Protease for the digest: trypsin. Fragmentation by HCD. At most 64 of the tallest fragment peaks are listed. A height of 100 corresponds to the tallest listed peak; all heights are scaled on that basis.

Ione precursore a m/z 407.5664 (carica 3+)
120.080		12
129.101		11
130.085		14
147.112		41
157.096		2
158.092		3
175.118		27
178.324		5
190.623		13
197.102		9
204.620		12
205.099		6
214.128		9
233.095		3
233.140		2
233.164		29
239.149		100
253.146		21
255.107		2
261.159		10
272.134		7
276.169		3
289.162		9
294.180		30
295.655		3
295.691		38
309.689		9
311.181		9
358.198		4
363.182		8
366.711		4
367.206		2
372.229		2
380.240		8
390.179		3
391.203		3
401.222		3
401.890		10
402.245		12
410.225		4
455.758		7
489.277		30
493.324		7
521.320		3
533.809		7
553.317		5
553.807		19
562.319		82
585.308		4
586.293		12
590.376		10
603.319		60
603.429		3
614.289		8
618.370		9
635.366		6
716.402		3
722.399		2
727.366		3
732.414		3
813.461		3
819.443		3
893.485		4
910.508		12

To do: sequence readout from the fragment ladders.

The precursor ion at m/z 407.5664 carries charge 3+, so its neutral mass is 1219.677 Da.

With water plus a proton (19.018) as the starting point, the y ladder from the C-terminus reads:
y1 175.118: +156.100 = R
y2 289.162: +114.044 = N
y3 402.245: +113.083 = L/I
y4 489.277: +87.032 = S
y5 603.319: +114.042 = N
y6 716.402: +113.083 = L/I
y7 813.461: +97.059 = P
y8 910.508: +97.047 = P
Mass difference, last y ion to MH+: 310.18 = an unread stretch

Reading from the N-terminal end, the b series starts at a proton (1.007):
b? 311.181: +310.174 = an unread stretch
b? 618.370: +307.189 = an unread stretch
b? 732.414: +114.044 = N
b? 819.443: +87.029 = S
Between the last b ion and the whole peptide (MH+ - H2O): 383.23 = an unread stretch

Combined: <310.174>PPLNSLNR. These steps give only the mass of each gap. L is written for L/I.

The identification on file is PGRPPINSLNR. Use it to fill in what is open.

- PGR: calculated 310.175, observed 310.174
Peptide mass: 1219.679 Da (calculated).

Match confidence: firm, 99%
Annotation:
m/z 562.319: y10++
m/z 603.319: y5
m/z 489.277: y4
m/z 175.118: y1
m/z 253.146: b5++
m/z 553.807: y10-NH3++
m/z 204.620: b4++
m/z 910.508: y8
m/z 402.245: y3
m/z 586.293: y5-NH3
m/z 590.376: a6
m/z 401.890: precursor-NH3+++
m/z 618.370: b6
m/z 311.181: b3
m/z 214.128: int(GR)
m/z 289.162: y2
m/z 309.689: b6++
m/z 533.809: y9++
m/z 455.758: y8++
m/z 272.134: y2-NH3
m/z 553.317: y10-H2O++
m/z 366.711: b7++
m/z 358.198: b7-NH3++
m/z 893.485: y8-NH3
m/z 585.308: y5-H2O
m/z 410.225: b8++
m/z 158.092: y1-NH3
m/z 819.443: b8
m/z 732.414: b7
m/z 391.203: b4-NH3
m/z 813.461: y7
m/z 401.222: b8-H2O++
m/z 716.402: y6